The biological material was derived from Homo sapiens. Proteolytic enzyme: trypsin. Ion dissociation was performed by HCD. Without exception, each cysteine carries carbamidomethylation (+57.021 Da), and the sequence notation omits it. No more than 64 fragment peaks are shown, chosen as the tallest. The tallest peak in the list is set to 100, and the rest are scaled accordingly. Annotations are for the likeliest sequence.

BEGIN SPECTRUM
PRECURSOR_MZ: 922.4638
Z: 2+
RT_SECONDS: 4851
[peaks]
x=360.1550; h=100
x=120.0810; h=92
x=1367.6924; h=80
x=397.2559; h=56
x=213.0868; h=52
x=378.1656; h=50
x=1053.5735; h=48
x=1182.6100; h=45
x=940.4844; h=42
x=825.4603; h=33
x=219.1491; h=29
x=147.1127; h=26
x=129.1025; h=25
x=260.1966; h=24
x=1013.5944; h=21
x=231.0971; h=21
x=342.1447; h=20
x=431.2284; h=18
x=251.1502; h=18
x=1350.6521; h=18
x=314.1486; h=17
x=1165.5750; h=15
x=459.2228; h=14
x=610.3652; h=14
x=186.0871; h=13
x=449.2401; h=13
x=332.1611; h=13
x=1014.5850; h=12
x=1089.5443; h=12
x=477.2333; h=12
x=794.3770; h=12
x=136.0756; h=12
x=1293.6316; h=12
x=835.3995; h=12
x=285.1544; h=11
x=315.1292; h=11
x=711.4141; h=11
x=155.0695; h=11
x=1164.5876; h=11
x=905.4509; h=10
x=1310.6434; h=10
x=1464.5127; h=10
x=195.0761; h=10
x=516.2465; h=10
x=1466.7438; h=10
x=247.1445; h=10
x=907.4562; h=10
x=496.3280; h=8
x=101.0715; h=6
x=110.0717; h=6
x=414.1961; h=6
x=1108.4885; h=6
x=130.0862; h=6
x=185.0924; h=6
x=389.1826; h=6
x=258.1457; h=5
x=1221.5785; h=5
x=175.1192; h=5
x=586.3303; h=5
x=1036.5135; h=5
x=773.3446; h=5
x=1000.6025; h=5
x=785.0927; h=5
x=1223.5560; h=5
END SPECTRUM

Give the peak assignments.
[(101.0715, "immonium Q"), (110.0717, "immonium H"), (120.0810, "immonium F"), (129.1025, "y1-H2O"), (130.0862, "y1-NH3"), (147.1127, "y1"), (186.0871, "int GQ"), (213.0868, "b2-H2O"), (219.1491, "int FV-CO"), (231.0971, "b2"), (247.1445, "int FV"), (251.1502, "int HL"), (260.1966, "y2"), (285.1544, "int VGQ"), (315.1292, "int GQE"), (360.1550, "b3-H2O"), (378.1656, "b3"), (397.2559, "y3"), (414.1961, "int VGQE"), (449.2401, "a4"), (459.2228, "b4-H2O"), (477.2333, "b4"), (496.3280, "y4"), (516.2465, "b5-H2O"), (610.3652, "y5"), (711.4141, "y6"), (773.3446, "b7-H2O"), (825.4603, "y7"), (940.4844, "y8"), (1053.5735, "y9"), (1165.5750, "y10-NH3"), (1182.6100, "y10"), (1293.6316, "y11-NH3"), (1350.6521, "y12-NH3"), (1367.6924, "y12")]

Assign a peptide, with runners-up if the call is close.
ETFVGQELN[Deamidated]NTNVHLK 98%

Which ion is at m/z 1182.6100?
Ion y10 is the peak at m/z 1182.6100: the last 10 residues (ELNNTNVHLK), charge 1+.

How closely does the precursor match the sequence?
m/z calculated: 922.4629. Resulting error: +1.0 ppm.